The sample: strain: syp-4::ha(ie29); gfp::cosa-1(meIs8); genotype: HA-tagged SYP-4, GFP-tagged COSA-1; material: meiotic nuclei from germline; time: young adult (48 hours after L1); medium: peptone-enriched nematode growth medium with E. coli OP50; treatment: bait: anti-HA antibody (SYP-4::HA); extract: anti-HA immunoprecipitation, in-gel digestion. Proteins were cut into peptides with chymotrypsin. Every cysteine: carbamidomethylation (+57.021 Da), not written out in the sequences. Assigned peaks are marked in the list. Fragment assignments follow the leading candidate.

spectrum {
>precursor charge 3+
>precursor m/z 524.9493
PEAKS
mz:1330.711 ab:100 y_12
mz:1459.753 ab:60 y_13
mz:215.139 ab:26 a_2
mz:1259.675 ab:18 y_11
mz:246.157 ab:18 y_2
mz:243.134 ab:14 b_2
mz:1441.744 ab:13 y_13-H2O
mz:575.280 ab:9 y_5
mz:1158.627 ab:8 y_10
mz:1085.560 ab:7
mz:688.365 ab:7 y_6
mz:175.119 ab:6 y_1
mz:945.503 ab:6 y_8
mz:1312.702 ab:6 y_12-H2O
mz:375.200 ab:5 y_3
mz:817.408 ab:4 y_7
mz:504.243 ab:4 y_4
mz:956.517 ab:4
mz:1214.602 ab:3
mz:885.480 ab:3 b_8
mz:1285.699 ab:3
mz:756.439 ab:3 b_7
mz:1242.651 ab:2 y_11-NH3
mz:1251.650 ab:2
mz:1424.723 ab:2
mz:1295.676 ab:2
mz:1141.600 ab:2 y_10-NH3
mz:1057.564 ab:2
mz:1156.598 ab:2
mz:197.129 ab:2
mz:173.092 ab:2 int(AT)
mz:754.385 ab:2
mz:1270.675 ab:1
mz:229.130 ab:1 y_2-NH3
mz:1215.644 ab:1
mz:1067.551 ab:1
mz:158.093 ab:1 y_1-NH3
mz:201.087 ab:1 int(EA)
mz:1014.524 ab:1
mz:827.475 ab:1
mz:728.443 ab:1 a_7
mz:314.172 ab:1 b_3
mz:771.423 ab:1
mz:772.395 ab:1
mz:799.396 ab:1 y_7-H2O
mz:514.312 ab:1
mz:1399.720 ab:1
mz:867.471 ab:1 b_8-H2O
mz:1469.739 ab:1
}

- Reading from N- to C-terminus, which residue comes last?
  R = arginine.

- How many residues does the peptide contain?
  14 residues in total.

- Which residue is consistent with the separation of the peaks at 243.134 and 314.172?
  The difference is 71.038, which corresponds to alanine (A), residue mass 71.037.

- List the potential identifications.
  LEATGRKEIAEEAR - 99%

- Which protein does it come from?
  Probable aconitate hydratase, mitochondrial (aco-2, P34455), residues 304 to 317.

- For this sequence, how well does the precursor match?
  The calculated m/z comes out at 524.9495, for an error of -0.4 ppm.

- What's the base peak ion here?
  m/z 1330.711 is identified as y_12, representing the last 12 residues (ATGRKEIAEEAR), charge 1+.